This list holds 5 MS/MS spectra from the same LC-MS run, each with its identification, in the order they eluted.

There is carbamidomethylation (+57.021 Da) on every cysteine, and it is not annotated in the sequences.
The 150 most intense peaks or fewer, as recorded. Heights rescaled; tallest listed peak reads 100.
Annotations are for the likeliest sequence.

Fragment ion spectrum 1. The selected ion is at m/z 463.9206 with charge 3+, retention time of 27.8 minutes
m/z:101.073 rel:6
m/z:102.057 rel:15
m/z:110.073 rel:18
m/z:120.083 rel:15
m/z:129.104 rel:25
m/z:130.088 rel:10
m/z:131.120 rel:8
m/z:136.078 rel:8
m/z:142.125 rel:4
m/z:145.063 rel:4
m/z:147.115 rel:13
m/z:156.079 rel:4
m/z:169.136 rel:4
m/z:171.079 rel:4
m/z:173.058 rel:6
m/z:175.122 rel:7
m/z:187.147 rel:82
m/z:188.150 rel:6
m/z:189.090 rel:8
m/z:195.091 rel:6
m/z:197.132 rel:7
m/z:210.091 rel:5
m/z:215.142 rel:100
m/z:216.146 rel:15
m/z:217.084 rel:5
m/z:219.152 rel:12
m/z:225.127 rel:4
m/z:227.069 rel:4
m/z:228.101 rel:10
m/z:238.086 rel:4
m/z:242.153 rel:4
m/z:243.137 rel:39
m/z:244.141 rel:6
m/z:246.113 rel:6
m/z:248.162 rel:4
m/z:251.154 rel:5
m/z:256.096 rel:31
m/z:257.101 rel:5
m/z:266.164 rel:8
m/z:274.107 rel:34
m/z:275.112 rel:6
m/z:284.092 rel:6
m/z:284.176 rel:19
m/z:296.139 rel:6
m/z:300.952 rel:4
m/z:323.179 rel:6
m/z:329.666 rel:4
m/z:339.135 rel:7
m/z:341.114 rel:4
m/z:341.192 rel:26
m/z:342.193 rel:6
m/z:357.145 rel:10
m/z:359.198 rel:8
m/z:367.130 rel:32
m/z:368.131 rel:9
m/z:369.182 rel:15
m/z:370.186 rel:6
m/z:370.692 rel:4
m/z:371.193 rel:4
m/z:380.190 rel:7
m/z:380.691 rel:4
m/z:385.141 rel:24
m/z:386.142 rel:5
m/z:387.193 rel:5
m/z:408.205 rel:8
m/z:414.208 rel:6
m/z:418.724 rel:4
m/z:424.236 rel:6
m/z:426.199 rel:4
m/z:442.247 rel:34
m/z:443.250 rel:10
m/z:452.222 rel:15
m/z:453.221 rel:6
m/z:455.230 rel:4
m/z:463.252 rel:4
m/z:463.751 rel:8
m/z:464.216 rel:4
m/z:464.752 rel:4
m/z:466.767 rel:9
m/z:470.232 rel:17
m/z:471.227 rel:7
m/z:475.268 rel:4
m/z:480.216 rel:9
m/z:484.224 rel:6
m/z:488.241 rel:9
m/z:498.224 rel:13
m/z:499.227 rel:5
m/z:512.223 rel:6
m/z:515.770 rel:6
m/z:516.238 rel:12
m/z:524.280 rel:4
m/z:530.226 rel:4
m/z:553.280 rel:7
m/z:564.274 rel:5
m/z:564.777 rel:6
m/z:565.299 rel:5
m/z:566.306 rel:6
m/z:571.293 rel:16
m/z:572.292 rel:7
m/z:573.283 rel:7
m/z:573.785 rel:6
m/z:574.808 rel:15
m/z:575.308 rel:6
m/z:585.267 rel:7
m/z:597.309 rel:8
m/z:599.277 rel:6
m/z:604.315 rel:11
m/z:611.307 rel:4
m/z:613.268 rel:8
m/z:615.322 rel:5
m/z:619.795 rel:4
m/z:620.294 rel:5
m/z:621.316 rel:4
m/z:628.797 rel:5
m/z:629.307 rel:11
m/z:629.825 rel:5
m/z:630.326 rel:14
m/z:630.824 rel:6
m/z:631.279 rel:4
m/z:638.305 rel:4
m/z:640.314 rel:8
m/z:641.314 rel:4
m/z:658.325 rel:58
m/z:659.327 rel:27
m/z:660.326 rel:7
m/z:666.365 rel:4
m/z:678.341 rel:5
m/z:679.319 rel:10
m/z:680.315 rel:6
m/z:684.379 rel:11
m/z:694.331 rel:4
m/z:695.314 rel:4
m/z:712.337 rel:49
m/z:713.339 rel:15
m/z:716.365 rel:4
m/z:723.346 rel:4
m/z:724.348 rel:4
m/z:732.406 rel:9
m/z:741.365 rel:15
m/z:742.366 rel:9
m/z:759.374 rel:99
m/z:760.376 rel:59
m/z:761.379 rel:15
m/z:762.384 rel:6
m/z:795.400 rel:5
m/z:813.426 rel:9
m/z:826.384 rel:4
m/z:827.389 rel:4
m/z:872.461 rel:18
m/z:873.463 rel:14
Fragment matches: 175.122: y1, 475.268: y4, 604.315: y5, 732.406: y6, 466.767: y8^2+, 524.280: y9^2+, 574.808: y10^2+, 242.153: b2, 515.770: y9-17^2+, 629.825: y11-18^2+, 630.326: y11-17^2+, 225.127: b2-17, 101.073: Imm-Q, 102.057: Imm-E, 575.308: y10^2+ 13C, 630.824: y11-17^2+ 13C
Ranked matches:
* IQTDSLKEQTAR | 90%

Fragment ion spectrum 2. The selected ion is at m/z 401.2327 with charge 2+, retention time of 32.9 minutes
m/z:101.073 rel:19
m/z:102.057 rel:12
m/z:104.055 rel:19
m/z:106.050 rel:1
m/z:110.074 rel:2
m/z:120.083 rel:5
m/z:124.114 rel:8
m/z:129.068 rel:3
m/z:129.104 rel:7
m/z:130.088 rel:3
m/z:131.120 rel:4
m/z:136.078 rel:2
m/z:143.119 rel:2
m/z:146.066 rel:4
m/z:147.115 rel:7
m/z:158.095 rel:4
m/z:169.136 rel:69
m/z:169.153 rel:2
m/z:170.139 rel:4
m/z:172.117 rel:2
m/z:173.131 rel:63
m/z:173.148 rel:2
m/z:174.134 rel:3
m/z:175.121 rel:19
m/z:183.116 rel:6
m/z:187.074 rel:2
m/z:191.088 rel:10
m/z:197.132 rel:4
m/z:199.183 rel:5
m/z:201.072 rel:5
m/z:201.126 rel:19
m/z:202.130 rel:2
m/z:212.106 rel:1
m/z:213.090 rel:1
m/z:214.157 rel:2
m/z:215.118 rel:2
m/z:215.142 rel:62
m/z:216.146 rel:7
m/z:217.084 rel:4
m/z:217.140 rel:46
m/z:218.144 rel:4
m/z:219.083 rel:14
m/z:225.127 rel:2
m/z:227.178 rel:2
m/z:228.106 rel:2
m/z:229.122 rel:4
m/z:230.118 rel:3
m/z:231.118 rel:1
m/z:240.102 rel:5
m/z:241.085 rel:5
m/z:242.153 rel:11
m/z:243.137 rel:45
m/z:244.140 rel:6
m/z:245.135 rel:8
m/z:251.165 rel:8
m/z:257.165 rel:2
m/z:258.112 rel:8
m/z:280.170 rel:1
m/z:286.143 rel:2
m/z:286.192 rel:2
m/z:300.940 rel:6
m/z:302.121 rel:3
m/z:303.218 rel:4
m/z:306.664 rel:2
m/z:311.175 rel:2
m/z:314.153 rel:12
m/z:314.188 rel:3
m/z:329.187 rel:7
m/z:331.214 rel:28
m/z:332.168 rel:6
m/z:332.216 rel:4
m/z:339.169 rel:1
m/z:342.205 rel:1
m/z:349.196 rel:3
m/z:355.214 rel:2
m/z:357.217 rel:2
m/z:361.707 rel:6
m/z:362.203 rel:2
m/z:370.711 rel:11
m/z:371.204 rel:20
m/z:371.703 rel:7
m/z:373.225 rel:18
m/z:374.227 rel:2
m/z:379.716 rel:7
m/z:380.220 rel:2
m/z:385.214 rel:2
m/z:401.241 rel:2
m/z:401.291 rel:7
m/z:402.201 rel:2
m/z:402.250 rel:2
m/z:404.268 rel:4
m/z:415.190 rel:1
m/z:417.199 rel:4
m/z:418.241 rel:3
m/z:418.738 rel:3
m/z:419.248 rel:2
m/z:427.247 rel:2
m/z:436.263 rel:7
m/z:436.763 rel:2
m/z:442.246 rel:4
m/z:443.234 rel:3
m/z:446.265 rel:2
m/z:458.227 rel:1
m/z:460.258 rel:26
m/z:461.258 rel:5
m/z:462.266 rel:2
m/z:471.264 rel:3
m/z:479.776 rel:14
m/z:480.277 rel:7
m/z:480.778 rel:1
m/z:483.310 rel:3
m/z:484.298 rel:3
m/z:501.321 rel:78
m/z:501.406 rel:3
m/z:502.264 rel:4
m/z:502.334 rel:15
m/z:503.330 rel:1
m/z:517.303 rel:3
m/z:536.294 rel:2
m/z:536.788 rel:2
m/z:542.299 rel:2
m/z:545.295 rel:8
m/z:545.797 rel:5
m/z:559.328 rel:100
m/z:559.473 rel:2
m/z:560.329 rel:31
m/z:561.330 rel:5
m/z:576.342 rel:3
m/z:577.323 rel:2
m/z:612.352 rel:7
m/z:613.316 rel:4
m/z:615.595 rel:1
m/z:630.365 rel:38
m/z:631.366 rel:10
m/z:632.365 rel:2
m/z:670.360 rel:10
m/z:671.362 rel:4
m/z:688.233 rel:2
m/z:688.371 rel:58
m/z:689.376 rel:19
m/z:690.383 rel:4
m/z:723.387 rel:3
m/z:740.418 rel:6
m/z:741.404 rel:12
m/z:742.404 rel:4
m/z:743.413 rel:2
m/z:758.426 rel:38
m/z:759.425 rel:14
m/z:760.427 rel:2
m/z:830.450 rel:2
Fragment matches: 175.121: y1, 331.214: y3, 460.258: y4, 559.328: y5, 280.170: y5^2+, 688.371: y6, 243.137: b2, 342.205: b3, 158.095: y1-17, 257.165: y2-17, 314.188: y3-17, 442.246: y4-18, 443.234: y4-17, 542.299: y5-17, 670.360: y6-18, 225.127: b2-18, 215.142: a2, 286.143: int(VEG), 385.214: int(VEGV), 415.190: int(EVEG), 102.057: Imm-E, 216.146: a2 13C, 244.140: b2 13C, 332.216: y3 13C, 461.258: y4 13C, 462.266: y4 13C2, 560.329: y5 13C, 561.330: y5 13C2, 671.362: y6-18 13C, 689.376: y6 13C, 690.383: y6 13C2
Ranked matches:
* IEVEGVR | 98%
Likely co-fragmented peptide: IMSLQEPTRK [z=3] - 147.115: y1, 245.135: b2, 303.218: y2, 332.168: b3, 404.268: y3, 501.321: y4, 630.365: y5, 758.426: y6

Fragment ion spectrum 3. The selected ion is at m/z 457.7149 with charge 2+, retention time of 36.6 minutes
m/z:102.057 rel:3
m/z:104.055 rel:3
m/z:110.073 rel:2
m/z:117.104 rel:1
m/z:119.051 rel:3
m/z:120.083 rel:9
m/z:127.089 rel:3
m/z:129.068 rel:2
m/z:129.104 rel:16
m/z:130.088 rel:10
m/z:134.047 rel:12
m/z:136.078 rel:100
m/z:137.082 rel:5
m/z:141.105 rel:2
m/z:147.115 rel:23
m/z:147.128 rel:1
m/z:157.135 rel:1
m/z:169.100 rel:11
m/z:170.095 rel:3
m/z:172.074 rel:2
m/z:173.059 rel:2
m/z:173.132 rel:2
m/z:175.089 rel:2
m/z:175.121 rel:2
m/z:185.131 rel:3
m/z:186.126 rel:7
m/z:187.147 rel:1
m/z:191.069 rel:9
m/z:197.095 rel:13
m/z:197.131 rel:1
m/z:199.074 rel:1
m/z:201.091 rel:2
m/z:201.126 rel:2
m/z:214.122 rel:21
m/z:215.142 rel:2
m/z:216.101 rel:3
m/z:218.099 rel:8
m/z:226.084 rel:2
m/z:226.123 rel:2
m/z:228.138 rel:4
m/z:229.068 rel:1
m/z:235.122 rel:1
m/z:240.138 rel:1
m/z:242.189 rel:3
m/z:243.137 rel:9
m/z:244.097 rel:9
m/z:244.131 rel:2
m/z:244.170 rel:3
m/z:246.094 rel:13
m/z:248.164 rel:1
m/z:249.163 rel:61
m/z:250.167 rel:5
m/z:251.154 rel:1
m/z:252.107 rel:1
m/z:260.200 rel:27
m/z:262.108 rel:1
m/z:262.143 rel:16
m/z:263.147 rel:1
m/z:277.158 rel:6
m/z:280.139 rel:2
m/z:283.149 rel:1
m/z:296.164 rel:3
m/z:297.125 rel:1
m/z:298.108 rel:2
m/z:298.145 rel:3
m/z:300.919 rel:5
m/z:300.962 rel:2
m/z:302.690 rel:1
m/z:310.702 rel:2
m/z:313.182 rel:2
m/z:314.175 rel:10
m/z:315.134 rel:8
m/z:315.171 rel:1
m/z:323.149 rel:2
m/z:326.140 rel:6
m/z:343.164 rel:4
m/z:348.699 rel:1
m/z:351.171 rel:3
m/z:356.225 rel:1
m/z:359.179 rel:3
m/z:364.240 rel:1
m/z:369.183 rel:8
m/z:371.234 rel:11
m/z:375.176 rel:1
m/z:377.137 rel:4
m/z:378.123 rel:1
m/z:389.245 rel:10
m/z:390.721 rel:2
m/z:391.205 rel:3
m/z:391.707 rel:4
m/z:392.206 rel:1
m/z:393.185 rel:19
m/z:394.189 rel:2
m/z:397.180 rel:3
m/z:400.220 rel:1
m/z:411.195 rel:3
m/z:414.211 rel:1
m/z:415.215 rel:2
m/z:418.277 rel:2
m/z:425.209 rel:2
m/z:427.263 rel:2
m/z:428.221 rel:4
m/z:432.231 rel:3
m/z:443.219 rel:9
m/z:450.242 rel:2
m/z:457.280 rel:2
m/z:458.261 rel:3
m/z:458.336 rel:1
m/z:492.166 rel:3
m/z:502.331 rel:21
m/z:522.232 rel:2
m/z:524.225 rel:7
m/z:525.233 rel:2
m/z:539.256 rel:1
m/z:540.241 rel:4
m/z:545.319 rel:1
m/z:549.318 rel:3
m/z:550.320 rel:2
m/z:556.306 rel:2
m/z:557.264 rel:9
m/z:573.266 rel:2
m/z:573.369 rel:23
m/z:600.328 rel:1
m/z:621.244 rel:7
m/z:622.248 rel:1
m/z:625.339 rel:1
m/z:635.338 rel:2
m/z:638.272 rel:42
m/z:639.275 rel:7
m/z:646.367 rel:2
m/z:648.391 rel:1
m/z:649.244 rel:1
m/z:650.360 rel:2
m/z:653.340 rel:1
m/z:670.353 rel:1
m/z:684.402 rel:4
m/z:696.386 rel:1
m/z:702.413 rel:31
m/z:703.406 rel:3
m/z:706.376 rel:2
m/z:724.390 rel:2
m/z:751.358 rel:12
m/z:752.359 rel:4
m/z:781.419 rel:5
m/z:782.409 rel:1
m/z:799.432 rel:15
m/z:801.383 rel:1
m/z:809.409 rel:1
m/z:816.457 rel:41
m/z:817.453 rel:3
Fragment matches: 147.115: y1, 262.143: y2, 393.185: y3, 524.225: y4, 638.272: y5, 751.358: y6, 277.158: b2, 391.205: b3, 129.104: y1-18, 130.088: y1-17, 244.131: y2-18, 375.176: y3-18, 621.244: y5-17, 249.163: a2, 359.179: int(INM), 377.137: int(NMM), 378.123: int(MMD), 492.166: int(NMMD), 104.055: Imm-M, 136.078: Imm-Y, 137.082: Imm-Y 13C, 250.167: a2 13C, 263.147: y2 13C, 392.206: b3 13C, 394.189: y3 13C, 525.233: y4 13C, 622.248: y5-17 13C, 639.275: y5 13C, 752.359: y6 13C
Ranked matches:
* YINMMDK | 99%
Likely co-fragmented peptide: VNEALEIK [z=2] - 214.122: b2, 260.200: y2, 343.164: b3, 389.245: y3, 502.331: y4, 573.369: y5, 702.413: y6, 816.457: y7

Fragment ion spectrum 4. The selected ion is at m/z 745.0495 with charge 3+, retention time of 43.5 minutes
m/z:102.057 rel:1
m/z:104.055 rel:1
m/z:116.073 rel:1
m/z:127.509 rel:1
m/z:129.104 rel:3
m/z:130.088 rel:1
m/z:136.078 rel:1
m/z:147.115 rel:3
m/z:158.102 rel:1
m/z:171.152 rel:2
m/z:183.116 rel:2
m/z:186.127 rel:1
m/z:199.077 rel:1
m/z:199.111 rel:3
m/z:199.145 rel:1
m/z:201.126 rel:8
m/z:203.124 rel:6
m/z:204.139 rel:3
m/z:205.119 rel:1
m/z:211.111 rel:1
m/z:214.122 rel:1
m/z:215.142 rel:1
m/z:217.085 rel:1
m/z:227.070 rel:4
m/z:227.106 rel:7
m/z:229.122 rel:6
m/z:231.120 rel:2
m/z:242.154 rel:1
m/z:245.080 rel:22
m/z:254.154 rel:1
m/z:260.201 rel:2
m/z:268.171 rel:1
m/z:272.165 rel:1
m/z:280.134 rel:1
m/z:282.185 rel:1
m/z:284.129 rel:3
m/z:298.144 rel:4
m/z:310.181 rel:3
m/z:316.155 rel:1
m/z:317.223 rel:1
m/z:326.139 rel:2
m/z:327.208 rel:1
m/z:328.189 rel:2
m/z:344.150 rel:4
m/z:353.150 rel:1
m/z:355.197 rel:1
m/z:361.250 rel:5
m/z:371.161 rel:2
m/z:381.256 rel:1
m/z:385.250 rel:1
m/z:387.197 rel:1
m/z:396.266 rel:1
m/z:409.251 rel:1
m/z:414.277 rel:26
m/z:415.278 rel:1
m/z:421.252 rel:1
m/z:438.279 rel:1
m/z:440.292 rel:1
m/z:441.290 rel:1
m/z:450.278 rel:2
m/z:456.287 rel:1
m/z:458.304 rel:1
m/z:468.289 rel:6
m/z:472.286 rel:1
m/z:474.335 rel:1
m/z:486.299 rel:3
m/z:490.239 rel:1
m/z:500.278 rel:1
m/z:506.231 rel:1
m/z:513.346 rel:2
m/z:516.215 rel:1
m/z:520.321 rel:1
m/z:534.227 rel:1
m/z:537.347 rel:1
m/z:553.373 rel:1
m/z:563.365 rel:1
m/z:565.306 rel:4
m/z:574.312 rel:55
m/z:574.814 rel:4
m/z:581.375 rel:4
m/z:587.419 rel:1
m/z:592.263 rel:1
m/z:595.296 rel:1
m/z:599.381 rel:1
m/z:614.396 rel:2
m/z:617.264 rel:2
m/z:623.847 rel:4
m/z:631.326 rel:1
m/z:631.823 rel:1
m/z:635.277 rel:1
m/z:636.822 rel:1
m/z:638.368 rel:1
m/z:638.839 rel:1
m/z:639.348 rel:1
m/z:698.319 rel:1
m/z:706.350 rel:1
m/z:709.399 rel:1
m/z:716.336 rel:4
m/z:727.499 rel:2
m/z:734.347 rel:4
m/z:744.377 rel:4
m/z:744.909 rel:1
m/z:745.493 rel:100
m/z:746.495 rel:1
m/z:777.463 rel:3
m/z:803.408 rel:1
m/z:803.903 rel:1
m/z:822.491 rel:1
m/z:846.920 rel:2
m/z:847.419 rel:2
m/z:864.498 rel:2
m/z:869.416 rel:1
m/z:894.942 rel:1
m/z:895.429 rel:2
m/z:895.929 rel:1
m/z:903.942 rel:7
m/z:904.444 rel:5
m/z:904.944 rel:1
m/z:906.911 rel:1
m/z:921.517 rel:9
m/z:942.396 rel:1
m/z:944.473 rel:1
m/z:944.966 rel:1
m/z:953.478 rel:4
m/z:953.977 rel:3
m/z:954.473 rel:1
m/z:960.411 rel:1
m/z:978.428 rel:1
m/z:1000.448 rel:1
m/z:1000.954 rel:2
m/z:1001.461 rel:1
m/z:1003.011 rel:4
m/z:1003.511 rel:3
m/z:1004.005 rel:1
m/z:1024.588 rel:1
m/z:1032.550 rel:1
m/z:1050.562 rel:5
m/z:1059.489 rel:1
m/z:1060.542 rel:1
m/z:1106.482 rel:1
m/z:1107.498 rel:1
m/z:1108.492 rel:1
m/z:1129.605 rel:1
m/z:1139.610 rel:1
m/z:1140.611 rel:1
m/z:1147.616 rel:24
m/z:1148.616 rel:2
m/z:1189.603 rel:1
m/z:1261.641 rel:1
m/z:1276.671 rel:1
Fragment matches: 147.115: y1, 260.201: y2, 361.250: y3, 709.399: y6, 822.491: y7, 1024.588: y9, 1139.610: y10, 1276.671: y11, 638.839: y11^2+, 803.408: y14^2+, 846.920: y15^2+, 903.942: y16^2+, 953.478: y17^2+, 1003.011: y18^2+, 229.122: b2, 328.189: b3, 129.104: y1-18, 130.088: y1-17, 894.942: y16-18^2+, 895.429: y16-17^2+, 944.473: y17-18^2+, 211.111: b2-18, 310.181: b3-18, 409.251: b4-18, 102.057: a1, 201.126: a2, 136.078: Imm-Y, 803.903: y14^2+ 13C, 847.419: y15^2+ 13C, 895.929: y16-17^2+ 13C, 904.444: y16^2+ 13C, 904.944: y16^2+ 13C2, 953.977: y17^2+ 13C, 954.473: y17^2+ 13C2, 1003.511: y18^2+ 13C, 1004.005: y18^2+ 13C2, 1140.611: y10 13C
Ranked matches:
* EVVVNSEEAHDTTLANYTIK | 99%
Likely co-fragmented peptide: EDVPEGSYTVPLGK [z=2] - 204.139: y2, 245.080: b2, 317.223: y3, 344.150: b3, 414.277: y4, 513.346: y5, 614.396: y6, 777.463: y7, 864.498: y8, 921.517: y9, 1050.562: y10, 1147.616: y11

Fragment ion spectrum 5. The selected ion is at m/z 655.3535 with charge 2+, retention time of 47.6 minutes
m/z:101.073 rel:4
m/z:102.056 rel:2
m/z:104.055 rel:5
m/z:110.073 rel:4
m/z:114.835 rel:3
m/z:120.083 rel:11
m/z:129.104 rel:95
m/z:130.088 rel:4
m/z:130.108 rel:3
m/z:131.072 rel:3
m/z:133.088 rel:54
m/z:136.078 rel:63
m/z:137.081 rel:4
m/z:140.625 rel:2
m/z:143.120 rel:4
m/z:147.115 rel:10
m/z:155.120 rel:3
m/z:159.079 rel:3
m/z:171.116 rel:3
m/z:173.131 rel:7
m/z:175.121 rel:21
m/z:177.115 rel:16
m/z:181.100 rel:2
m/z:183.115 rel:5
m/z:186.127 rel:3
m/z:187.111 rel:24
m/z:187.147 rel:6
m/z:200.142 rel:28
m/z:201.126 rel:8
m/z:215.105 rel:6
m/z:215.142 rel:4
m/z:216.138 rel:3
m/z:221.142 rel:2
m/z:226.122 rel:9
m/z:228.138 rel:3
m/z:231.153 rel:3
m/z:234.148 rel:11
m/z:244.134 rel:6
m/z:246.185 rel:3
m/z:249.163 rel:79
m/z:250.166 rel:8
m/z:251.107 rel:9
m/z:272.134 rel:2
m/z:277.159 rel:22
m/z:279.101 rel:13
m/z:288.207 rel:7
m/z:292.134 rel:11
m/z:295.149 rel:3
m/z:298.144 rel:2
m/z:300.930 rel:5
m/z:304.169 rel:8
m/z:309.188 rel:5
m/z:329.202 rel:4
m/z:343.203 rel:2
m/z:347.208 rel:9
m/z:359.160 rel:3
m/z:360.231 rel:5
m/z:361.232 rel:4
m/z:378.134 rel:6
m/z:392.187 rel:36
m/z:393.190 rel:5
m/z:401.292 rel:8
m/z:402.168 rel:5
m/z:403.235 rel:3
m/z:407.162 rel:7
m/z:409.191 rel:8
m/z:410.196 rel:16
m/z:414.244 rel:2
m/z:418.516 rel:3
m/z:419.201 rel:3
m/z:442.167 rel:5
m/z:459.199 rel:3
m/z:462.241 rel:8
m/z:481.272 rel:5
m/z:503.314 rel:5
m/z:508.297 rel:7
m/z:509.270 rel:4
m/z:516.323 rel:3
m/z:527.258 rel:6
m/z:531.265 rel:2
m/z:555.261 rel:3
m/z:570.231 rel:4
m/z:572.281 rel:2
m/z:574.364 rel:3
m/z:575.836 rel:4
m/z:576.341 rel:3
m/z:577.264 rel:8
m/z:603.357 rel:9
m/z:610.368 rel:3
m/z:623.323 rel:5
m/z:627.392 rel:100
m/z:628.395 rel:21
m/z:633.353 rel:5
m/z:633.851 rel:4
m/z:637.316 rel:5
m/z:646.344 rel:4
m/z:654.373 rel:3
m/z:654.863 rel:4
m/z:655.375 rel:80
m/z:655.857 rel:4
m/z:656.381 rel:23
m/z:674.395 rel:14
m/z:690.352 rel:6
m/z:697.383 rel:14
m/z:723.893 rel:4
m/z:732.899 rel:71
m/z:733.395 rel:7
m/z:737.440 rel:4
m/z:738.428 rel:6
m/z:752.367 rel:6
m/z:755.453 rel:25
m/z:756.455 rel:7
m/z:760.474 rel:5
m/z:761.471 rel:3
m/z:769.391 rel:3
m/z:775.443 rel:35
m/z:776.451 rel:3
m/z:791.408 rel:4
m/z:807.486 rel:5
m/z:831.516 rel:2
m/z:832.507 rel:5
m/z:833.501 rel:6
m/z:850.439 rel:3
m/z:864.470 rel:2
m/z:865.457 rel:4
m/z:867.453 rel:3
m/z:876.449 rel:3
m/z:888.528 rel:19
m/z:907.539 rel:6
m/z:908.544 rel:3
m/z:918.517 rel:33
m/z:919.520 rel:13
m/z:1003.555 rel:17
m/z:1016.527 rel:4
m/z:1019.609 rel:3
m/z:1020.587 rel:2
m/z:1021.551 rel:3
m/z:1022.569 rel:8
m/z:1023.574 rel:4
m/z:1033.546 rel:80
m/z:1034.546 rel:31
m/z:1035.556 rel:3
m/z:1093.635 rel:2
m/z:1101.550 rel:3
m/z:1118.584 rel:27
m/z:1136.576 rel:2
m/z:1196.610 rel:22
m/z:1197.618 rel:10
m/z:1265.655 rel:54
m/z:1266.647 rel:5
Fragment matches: 175.121: y1, 288.207: y2, 401.292: y3, 627.392: y5, 755.453: y6, 918.517: y7, 1033.546: y8, 1196.610: y9, 277.159: b2, 392.187: b3, 610.368: y5-17, 737.440: y6-18, 738.428: y6-17, 1016.527: y8-17, 249.163: a2, 646.344: prec-18^2+, 407.162: int(DYQ), 442.167: int(YDY), 570.231: int(YDYQ), 101.073: Imm-Q, 102.056: Imm-E, 136.078: Imm-Y, 137.081: Imm-Y 13C, 250.166: a2 13C, 393.190: b3 13C, 628.395: y5 13C, 756.455: y6 13C, 919.520: y7 13C, 1034.546: y8 13C, 1035.556: y8 13C2, 1197.618: y9 13C
Ranked matches:
* IYDYQPEILR | 99%

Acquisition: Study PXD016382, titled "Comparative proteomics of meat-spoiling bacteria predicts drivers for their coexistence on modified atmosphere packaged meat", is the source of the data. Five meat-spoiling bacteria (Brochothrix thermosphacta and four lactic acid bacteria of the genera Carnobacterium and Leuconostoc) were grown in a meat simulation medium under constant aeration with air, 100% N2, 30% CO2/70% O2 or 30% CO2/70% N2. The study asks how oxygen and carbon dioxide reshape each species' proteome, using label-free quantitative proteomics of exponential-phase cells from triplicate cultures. Protein cleavage by trypsin. Fragmentation was carried out by HCD, with Q Exactive HF-X as the instrument.